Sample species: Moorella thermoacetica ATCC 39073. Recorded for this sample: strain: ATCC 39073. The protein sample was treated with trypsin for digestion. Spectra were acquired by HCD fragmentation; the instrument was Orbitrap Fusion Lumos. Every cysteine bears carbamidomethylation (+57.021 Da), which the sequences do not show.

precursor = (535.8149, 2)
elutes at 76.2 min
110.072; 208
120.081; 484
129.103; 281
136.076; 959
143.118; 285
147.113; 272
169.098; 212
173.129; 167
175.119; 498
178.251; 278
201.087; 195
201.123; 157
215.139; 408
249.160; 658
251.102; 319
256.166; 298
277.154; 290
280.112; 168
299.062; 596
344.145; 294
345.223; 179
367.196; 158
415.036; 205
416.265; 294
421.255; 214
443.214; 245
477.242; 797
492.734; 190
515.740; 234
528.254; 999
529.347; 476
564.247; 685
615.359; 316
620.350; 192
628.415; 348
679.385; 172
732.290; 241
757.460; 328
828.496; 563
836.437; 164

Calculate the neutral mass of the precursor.
Mass (neutral) 1069.615 Da, computed as (m/z − 1.00728) × 2.

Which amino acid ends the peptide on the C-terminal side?
R (arginine).

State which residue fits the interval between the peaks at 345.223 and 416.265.
The gap comes to 71.042. The residue that fits is alanine (A), residue mass 71.037.

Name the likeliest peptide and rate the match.
ELAEVIAGLR
Reliability: 0.99
Alternative assignments: none found

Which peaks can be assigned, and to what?
y_8 828.496, y_1 175.119, y_5 529.347, a_2 215.139, y_6 628.415, y_7 757.460, y_4 416.265, b_4 443.214, y_3 345.223

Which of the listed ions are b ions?
b4.

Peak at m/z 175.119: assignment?
The ion y_1 accounts for m/z 175.119: the last residue (R), charge 1+.